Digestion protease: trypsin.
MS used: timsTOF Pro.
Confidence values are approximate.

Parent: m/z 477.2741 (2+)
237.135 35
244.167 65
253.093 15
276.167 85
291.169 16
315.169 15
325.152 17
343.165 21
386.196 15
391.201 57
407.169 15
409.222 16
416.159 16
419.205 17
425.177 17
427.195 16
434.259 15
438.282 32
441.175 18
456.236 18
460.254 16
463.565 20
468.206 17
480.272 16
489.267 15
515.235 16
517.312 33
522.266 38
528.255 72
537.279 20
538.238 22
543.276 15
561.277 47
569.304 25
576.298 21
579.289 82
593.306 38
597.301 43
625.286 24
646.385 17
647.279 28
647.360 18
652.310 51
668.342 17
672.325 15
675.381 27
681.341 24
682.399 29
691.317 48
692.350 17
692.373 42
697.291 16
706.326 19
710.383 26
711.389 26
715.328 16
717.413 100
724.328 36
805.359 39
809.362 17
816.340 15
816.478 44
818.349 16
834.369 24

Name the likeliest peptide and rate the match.
HVATSTLPK (99%)

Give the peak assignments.
244.167: y2, 646.385: y6, 717.413: y7, 816.478: y8, 237.135: b2, 409.222: b4, 597.301: b6, 710.383: b7, 579.289: b6-H2O, 692.373: b7-H2O, 569.304: a6

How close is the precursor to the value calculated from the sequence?
With a calculated m/z of 477.2744, the error comes to -0.6 ppm.

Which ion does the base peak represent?
At m/z 717.413: y7, corresponding to the last 7 residues (ATSTLPK), charge 1+.

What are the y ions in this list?
y2, y6, y7 and y8.